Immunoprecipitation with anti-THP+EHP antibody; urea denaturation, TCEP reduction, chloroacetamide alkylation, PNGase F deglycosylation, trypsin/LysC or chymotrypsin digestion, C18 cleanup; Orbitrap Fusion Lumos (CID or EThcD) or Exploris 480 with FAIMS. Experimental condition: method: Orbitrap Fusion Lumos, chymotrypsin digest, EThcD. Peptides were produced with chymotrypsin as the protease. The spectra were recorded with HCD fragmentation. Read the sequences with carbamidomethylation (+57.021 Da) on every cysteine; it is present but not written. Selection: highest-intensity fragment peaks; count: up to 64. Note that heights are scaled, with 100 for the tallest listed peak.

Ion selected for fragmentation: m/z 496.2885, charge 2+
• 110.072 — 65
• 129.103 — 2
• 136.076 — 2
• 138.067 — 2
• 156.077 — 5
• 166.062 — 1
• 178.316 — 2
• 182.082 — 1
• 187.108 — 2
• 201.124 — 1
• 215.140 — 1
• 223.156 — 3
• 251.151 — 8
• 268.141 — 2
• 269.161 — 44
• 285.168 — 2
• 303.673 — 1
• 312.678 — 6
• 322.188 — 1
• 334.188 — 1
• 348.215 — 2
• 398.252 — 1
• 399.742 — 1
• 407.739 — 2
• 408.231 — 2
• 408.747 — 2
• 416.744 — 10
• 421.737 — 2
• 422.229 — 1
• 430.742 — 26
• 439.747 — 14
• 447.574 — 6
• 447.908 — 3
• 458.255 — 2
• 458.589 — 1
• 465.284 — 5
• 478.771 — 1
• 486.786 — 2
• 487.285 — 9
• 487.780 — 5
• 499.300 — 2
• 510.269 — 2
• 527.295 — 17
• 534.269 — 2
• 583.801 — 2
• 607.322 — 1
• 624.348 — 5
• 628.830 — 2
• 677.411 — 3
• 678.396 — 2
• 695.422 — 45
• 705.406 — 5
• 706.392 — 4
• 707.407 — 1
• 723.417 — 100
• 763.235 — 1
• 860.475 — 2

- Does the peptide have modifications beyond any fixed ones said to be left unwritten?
  No modifications to list.

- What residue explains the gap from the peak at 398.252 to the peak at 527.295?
  Gap of 129.043 observed, consistent with residue mass 129.043 for glutamate (E).

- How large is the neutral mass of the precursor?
  Multiplying (m/z − 1.00728) by 2 gives a neutral mass of 990.562 Da.

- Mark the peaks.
  110.072 [immonium H], 251.151 [y2-18], 268.141 [b2-17], 269.161 [y2], 285.168 [b2], 303.673 [b5-18(2+)], 312.678 [b5(2+)], 334.188 [int. PVH], 398.252 [b3], 421.737 [b7-18(2+)], 422.229 [b7-17(2+)], 430.742 [b7(2+)], 465.284 [y4], 487.285 [parent-18(2+)], 487.780 [parent-17(2+)], 499.300 [a4], 510.269 [b4-17], 527.295 [b4], 607.322 [b5-17], 624.348 [b5], 695.422 [a6], 705.406 [b6-18], 706.392 [b6-17], 707.407 [y6], 723.417 [b6], 860.475 [b7]

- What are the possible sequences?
  QRLEPVHL
Estimated probability: 99%